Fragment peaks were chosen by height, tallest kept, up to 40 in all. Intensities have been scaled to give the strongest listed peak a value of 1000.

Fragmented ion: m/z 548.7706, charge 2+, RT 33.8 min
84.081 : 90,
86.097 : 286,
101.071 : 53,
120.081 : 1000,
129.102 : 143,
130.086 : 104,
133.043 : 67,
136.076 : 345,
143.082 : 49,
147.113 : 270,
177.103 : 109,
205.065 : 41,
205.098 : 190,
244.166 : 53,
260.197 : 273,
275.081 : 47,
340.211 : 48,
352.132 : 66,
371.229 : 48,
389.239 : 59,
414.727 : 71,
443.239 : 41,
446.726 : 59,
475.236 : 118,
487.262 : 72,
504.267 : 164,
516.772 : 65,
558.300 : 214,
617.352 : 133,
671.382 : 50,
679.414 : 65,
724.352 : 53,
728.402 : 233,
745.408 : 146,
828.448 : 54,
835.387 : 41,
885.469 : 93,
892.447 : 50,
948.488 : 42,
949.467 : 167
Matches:
1) FGM[Oxidation]QIDELK | 99%
Molecular formula: C48H77N11O16S | Explained intensity: 74% | Backbone bonds with an ion: 8 of 8 | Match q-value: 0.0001 | Protein match: Glycogen operon protein GlgX (glgX, P73608) | Residues: 252-260
Explained peaks: 84.081: Imm-K-NH3; 86.097: Imm-L/I; 101.071: Imm-Q; 120.081: Imm-F; 129.102: y1-H2O; 130.086: y1-NH3; 147.113: y1; 177.103: a2; 205.065: int(GM[Oxidation]); 205.098: b2; 260.197: y2; 352.132: b3; 371.229: y3-H2O; 389.239: y3; 414.727: y7-CH4SO++; 443.239: y8-CH4SO++; 446.726: y7++; 475.236: y8++; 504.267: y4; 516.772: p-CH4SO++; 617.352: y5; 745.408: y6; 828.448: y7-CH4SO; 885.469: y8-CH4SO; 892.447: y7; 949.467: y8

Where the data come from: Sample origin: Synechocystis sp. PCC 6803 substr. GT-I. Recorded for this sample: strain: PCC 6803 substrain GT-I; material: cells; medium: BG-11; setting: turbidostat photobioreactor, artificial day-night light regime, 7% CO2. Digestion was done with trypsin. Precursors were fragmented using HCD; instrument: Q Exactive HF.